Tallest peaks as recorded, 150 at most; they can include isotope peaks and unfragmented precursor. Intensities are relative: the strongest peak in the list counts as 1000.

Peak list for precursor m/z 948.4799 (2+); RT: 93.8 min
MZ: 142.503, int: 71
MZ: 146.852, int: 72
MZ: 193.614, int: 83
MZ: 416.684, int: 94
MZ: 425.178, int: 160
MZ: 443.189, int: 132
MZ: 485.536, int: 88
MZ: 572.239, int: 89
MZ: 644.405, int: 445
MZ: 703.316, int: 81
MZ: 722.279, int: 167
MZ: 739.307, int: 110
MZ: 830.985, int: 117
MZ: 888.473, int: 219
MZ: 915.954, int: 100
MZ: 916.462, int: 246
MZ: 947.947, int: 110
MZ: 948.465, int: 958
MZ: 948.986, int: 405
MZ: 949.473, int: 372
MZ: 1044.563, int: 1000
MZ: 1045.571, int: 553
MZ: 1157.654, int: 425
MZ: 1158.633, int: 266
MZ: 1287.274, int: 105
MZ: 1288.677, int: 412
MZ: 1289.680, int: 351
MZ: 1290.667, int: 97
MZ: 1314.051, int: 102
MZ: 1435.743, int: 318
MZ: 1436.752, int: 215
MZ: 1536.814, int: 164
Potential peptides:
- SGNTTFMIGVEDIRVEK [0.90]
Elemental formula: C81H134N22O28S
Mass error: -0.3 ppm
Species: Bacillus atrophaeus
Peak labels:
mz,ion
443.189,b5-H2O
644.405,y5
722.279,b7-NH3
739.307,b7
888.473,y7
1044.563,y9
1045.571,y9+i
1157.654,y10
1288.677,y11
1289.680,y11+i
1435.743,y12
1436.752,y12+i
1536.814,y13

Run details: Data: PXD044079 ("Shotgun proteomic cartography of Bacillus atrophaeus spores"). The material is from Bacillus atrophaeus ATCC 9372. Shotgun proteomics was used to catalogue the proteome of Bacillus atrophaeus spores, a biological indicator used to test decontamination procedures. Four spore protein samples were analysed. Proteolysis was carried out with trypsin. The measurements were made on Q Exactive HF.